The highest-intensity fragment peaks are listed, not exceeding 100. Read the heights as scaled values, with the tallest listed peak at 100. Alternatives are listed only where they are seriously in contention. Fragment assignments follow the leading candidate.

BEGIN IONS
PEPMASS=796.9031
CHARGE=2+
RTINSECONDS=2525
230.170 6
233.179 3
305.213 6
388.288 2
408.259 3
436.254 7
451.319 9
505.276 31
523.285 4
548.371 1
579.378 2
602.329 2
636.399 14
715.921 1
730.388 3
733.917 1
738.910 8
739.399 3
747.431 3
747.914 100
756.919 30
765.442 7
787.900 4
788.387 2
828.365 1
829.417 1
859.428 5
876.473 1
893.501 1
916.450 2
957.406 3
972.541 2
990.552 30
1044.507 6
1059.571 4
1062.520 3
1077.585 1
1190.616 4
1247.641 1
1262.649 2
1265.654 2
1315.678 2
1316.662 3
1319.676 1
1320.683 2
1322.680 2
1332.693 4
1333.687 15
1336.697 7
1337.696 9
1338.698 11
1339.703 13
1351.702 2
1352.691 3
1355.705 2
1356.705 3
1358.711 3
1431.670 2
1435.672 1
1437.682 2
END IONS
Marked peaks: {"y1+ +K(+304.21)": 451.319, "y2+ +Q": 579.378, "y3+ +G": 636.399, "y4+ +E": 765.442, "y5+ +Q": 893.501, "y6+ +P": 990.552, "b1+ +(+304.21)-M": 436.254, "b4+ +S(+79.97)PQ": 828.365, "b5+ +E": 957.406, "y4-H2O+": 747.431, "y5-NH3+": 876.473, "y6-H2O+": 972.541, "y7-H3PO4+": 1059.571, "b2-H3PO4+": 505.276, "b3-H3PO4+": 602.329, "b4-H3PO4+": 730.388, "b5-H3PO4+": 859.428, "b6-H3PO4+": 916.450, "b7-H3PO4+": 1044.507, "a1+": 408.259, "precursor-H3PO4++": 747.914, "precursor-H2O++": 787.900, "precursor-NH3++": 788.387, "whole tag": 305.213}
Best candidate: (+304.21)-MS(+79.97)PQEGQK(+304.21), 99%
Molecular formula: C52[13C]14H112N13[15N]4O23PS; Calculated mass: 1591.7926 Da; Mass error: -0.6 ppm; Cleavages seen: 7 of 7; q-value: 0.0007; Protein match: E3 ubiquitin-protein ligase TRIM22 (TRIM22, Q8IYM9); Residues: 86-93; Precursor neutral mass: 1591.792 Da; Stretches of unproven order: none

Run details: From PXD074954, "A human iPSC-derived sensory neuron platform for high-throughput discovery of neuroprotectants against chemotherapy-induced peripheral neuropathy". The sample is from Homo sapiens. Conditions of this sample: run type: fraction series; extract: Fe-NTA phosphopeptide enrichment; fraction: 6. The enzyme used for digestion was trypsin. Instrument: Orbitrap Ascend; fragmentation: HCD.